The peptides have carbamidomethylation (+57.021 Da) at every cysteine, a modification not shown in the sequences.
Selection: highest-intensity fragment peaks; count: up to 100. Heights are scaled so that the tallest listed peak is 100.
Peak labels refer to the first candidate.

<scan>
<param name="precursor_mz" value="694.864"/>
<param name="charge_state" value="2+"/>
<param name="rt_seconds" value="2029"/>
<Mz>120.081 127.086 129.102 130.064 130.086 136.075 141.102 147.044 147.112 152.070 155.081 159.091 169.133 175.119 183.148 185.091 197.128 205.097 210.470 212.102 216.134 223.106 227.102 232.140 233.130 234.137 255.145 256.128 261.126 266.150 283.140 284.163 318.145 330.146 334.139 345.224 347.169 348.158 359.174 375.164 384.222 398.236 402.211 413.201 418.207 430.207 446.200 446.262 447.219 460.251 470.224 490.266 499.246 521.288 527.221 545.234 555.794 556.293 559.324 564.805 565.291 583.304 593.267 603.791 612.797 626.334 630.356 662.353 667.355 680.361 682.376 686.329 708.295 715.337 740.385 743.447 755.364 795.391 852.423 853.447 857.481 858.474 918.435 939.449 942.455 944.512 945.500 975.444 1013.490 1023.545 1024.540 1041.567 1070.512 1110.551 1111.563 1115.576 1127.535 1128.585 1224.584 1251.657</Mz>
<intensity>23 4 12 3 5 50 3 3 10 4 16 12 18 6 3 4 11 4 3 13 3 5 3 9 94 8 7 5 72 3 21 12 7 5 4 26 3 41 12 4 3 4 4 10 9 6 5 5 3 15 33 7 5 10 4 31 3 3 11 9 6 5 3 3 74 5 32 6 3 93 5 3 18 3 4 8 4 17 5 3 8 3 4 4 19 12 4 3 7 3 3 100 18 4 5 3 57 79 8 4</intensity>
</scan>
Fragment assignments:
- y10, 1041.567
- a2, 233.130
- y11, 1128.585
- b2, 261.126
- b3, 348.158
- y6, 630.356
- y3, 345.224
- y4, 460.251
- y9, 944.512
- b2-64, 197.128
- y5, 559.324
- y10(2+), 521.288
- y2, 232.140
- y11(2+), 564.805
- y8, 857.481
- y7, 743.447
- y1, 175.119
- y11-17, 1111.563
- b3-18, 330.146
- int SP, 185.091
- int NIAV, 398.236
- y10-17, 1024.540
- y10-18, 1023.545
- y11-17(2+), 556.293
- y11-18(2+), 555.794
Likeliest peptide: M[Oxidation]ISPSNIAVDIGR (99%)
Modifications: oxidation on M1
Formula: C58H101N17O20S
Calculated monoisotopic mass: 1387.7130 Da
Backbone bonds with an ion: 11 of 12
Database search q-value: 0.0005
Stretches of unproven order: M1-I2

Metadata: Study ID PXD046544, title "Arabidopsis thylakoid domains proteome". Taxonomy: Arabidopsis thaliana. Sample conditions: strain: Col-0; genotype: wild type; material: thylakoid grana fraction. Digest: trypsin. These are HCD spectra acquired on Q Exactive.